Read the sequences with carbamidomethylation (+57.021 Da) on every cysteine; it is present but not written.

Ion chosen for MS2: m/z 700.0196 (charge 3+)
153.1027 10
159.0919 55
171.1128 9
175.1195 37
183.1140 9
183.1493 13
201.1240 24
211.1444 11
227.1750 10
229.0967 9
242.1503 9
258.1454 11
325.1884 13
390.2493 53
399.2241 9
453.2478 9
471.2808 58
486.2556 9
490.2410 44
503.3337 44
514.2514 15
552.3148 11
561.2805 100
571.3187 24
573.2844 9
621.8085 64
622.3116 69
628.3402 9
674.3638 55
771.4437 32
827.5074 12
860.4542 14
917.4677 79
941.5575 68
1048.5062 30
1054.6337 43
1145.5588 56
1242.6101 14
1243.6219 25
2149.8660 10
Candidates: {"LDN[Deamidated]GLLQTPPMGWLAWER": "99%"}
Modifications: deamidation on N3 | Chemical formula: C96H144N24O27S | Cleavages seen: 9 of 17 | Protein match: Alpha-N-acetylgalactosaminidase (NAGA, P17050) | Residues: 18-35 | Taxon: Homo sapiens | Order not shown by the fragments: L1-L5, L6-T8, G12-W13, W16-E17
Marked peaks:
153.1027 10 ?
159.0919 55 imm W
171.1128 9 internal-GL
175.1195 37 y1
183.1140 9 ?
183.1493 13 ?
201.1240 24 a2
211.1444 11 ?
227.1750 10 internal-LL
229.0967 9 ?
242.1503 9 internal-LQ
258.1454 11 ?
325.1884 13 ?
390.2493 53 ?
399.2241 9 internal-N[Deamidated]GLL
453.2478 9 ?
471.2808 58 ?
486.2556 9 a5
490.2410 44 y3
503.3337 44 ?
514.2514 15 b5
552.3148 11 ?
561.2805 100 y4
571.3187 24 ?
573.2844 9 y9^2
621.8085 64 y10^2
622.3116 69 y10^2 13C
628.3402 9 ?
674.3638 55 y5
771.4437 32 ?
827.5074 12 ?
860.4542 14 ?
917.4677 79 y7
941.5575 68 ?
1048.5062 30 y8
1054.6337 43 ?
1145.5588 56 y9
1242.6101 14 y10
1243.6219 25 ?
2149.8660 10 ?

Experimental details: The sample is from Homo sapiens. Sample conditions: material: colon mucosa biopsy; clinical group: rheumatoid arthritis, gastrointestinal healthy; method: label-free LC-MS/MS, Q Exactive Plus, positive DDA. Peptides were fragmented with HCD.